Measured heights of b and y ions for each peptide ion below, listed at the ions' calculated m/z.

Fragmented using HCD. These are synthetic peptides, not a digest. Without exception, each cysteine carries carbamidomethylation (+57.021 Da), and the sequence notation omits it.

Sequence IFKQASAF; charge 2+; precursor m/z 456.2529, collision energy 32
166.086 100 y1
237.123 26 y2
261.160 5 b2
517.313 5 b4
523.251 5 y5
588.350 5 b5
651.346 59 y6
675.382 8 b6
746.420 4 b7
798.414 34 y7

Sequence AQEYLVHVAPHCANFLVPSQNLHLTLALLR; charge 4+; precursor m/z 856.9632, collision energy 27
175.119 14 y1
200.103 38 b2
329.146 21 b3
468.803 7 y8^2
492.209 8 b4
605.293 14 b5
623.322 12 b11^2
686.456 20 y6
703.338 13 b12^2
704.361 17 b6
738.438 100 y13^2
773.091 6 y20^3
787.972 29 y14^2
795.878 24 b14^2
799.540 17 y7
805.442 22 y21^3
829.121 22 y22^3
841.420 19 b7
844.515 13 y15^2
862.144 17 y23^3
869.412 25 b15^2
876.104 9 b23^3
907.831 32 y24^3
918.049 9 y16^2
925.954 17 b16^2
936.599 20 y8
940.489 23 b8
940.853 29 y25^3
975.070 17 y17^2
975.488 35 b17^2
978.548 19 y26^3
1010.589 20 y18^2
1011.526 31 b9
1032.902 8 y27^3
1075.917 16 y28^3
1090.604 15 y19^2
1131.560 7 b20^2
1188.581 7 b21^2
1245.637 9 b11
1475.869 22 y13

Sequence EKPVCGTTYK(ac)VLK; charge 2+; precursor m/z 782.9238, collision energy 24
147.113 4 y1
258.145 4 b2
260.197 6 y2
359.265 3 y3
454.266 5 b4
529.371 2 y4
556.294 2 y9^2
603.795 2 b10^2
605.829 1 y10^2
614.297 2 b5
653.329 2 b11^2
654.355 100 y11^2
692.434 2 y5
718.403 7 y12^2
793.482 3 y6
894.529 3 y7
951.551 12 y8
1036.477 1 b9
1111.582 22 y9
1210.650 4 y10
1305.651 2 b11
1307.703 40 y11
1418.735 2 b12

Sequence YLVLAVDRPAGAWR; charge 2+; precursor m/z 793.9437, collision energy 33
175.119 34 y1
277.155 55 b2
361.198 3 y2
376.223 28 b3
407.228 100 y7^2
464.741 2 y8^2
514.275 2 y9^2
549.794 4 y10^2
560.344 7 b5
606.336 5 y11^2
655.870 6 y12^2
657.347 24 y6
659.413 2 b6
774.440 5 b7
813.448 15 y7
928.475 1 y8
930.541 8 b8
1027.543 2 y9
1098.580 3 y10
1211.664 1 y11
1226.689 3 b12
1412.769 8 b13

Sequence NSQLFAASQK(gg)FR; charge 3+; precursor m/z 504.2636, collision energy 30
175.119 25 y1
202.082 24 b2
322.187 46 y2
330.141 23 b3
346.696 4 y4^2
390.212 25 y5^2
425.730 12 y6^2
443.225 28 b4
461.249 17 y7^2
534.783 21 y8^2
564.325 75 y3
590.293 8 b5
591.325 10 y9^2
661.330 9 b6
692.384 50 y4
698.870 8 y11^2
779.416 100 y5
850.453 67 y6
921.490 51 y7
1068.558 31 y8
1181.643 5 y9

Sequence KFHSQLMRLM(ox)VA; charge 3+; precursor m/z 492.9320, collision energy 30
189.123 24 y2
250.634 6 b4^2
276.171 3 b2
314.664 10 b5^2
336.159 2 y3
371.206 11 b6^2
413.230 15 b3
436.726 2 b7^2
500.262 3 b4
514.777 9 b8^2
571.319 16 b9^2
601.313 4 y10^2
605.344 10 y5
628.320 10 b5
644.836 100 b10^2
674.847 4 y11^2
694.370 19 b11^2
736.384 20 y6
741.404 2 b6
849.469 12 y7
872.445 1 b7
1064.559 1 y9

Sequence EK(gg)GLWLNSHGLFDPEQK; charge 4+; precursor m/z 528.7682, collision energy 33
147.113 9 y1
251.137 18 y4^2
275.171 17 y2
372.188 7 b2
404.214 4 y3
429.209 4 b3
501.267 100 y4
535.767 12 y9^2
542.293 7 b4
579.283 7 y10^2
616.294 9 y5
618.810 4 b10^2
636.304 21 y11^2
675.352 4 b11^2
692.846 27 y12^2
728.373 12 b5
763.362 9 y6
785.886 9 y13^2
841.457 2 b6
876.446 3 y7
933.468 16 y8
1070.526 11 y9
1157.559 3 y10

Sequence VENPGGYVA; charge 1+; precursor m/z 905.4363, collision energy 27
229.118 2 b2
343.161 9 b3
440.214 2 b4
497.235 5 b5
554.257 10 b6
563.282 100 y6
677.325 18 y7
717.320 45 b7
816.389 29 b8

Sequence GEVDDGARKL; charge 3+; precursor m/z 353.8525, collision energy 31
132.102 8 y1
187.071 26 b2
260.197 11 y2
272.682 27 y5^2
330.195 20 y6^2
387.709 36 y7^2
416.298 9 y3
437.243 10 y8^2
487.335 16 y4
544.357 100 y5
659.383 63 y6
774.410 84 y7

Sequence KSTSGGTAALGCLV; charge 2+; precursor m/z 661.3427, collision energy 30
118.086 14 y1
216.134 5 b2
231.170 68 y2
381.193 19 b9^2
391.201 15 y3
404.214 4 b4
437.735 30 b10^2
448.222 8 y4
466.246 19 b11^2
518.257 6 b6
546.261 15 b12^2
561.307 10 y5
602.803 5 b13^2
619.305 7 b7
690.342 21 b8
761.379 82 b9
874.463 65 b10
931.484 47 b11
1091.515 100 b12
1204.599 12 b13